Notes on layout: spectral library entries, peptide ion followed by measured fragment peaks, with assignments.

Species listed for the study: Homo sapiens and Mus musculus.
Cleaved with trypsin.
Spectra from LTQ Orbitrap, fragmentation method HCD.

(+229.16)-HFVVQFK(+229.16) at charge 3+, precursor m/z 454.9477
110.071(2) <immonium H> | 117.102(2) |
120.081(50) <immonium F> | 170.120(2) |
171.149(2) | 173.149(2) |
175.156(3) | 176.159(4) |
176.166(1) | 178.348(3) |
184.118(4) <b1 2+> | 188.159(2) |
211.107(2) | 219.149(3) |
228.134(2) <internal-VQ> | 229.166(2) |
230.129(2) | 230.170(33) <whole tag> |
231.113(8) | 243.655(4) |
248.139(1) | 248.180(2) |
257.652(10) <b2 2+> | 262.176(1) <y2 2+> |
293.189(20) | 307.187(3) <b3 2+> |
317.200(7) | 331.254(1) |
339.234(12) <a1> | 359.249(1) <y1-NH3> |
366.225(3) | 367.230(100) <b1> |
375.273(1) | 376.276(43) <y1> |
384.244(1) | 386.260(1) |
470.308(2) | 486.303(15) <a2> |
513.295(2) | 514.298(80) <b2> |
522.341(1) | 523.345(46) <y2> |
585.371(8) <a3> | 613.366(35) <b3> |
633.392(3) <y3-H2O> | 634.377(22) <y3-NH3> |
651.403(17) <y3> | 684.440(2) <a4> |
699.341(2) | 712.435(6) <b4> |
715.434(2) | 750.471(6) <y4>
P(correct): 0.99

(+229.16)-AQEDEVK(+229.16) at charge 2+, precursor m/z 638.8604
156.123(2) | 173.149(7) |
175.156(3) | 176.159(4) |
178.347(8) | 186.152(8) |
188.159(7) | 221.159(2) |
230.170(100) <whole tag> | 245.076(4) <internal-ED> |
248.180(2) | 258.108(2) <internal-QE> |
273.212(23) <a1> | 301.207(33) <b1> |
318.234(3) | 355.124(2) <internal-QED-H2O> |
356.108(4) <internal-EDE-H2O> | 373.135(2) <internal-QED> |
374.119(2) <internal-EDE> | 376.276(47) <y1> |
401.271(9) <a2> | 429.266(24) <b2> |
434.602(2) | 434.937(2) |
475.344(23) <y2> | 484.166(2) |
485.151(2) | 486.257(3) |
486.591(2) | 488.613(4) |
488.948(3) | 502.176(2) <internal-QEDE> |
530.313(12) <a3> | 558.308(18) <b3> |
575.335(3) | 576.318(2) |
586.376(7) <y3-H2O> | 601.350(6) |
604.386(29) <y3> | 629.854(5) <precursor-H2O 2+> |
630.348(4) <precursor-NH3 2+> | 656.309(2) <b4-NH3> |
673.335(68) <b4> | 719.412(17) <y4> |
774.382(17) <a5> | 785.351(2) <b5-NH3> |
802.377(55) <b5> | 830.446(3) <y5-H2O> |
848.456(12) <y5> | 873.450(10) <a6> |
901.446(21) <b6> | 918.472(2) |
919.456(10) | 958.505(4) <y6-H2O> |
959.488(6) <y6-NH3> | 976.514(12) <y6> |
1047.551(16) | 1089.561(2) |
1100.580(2) | 1101.566(7) |
1104.573(10) | 1118.590(27) |
1119.587(28) | 1121.596(39)
P(correct): 0.99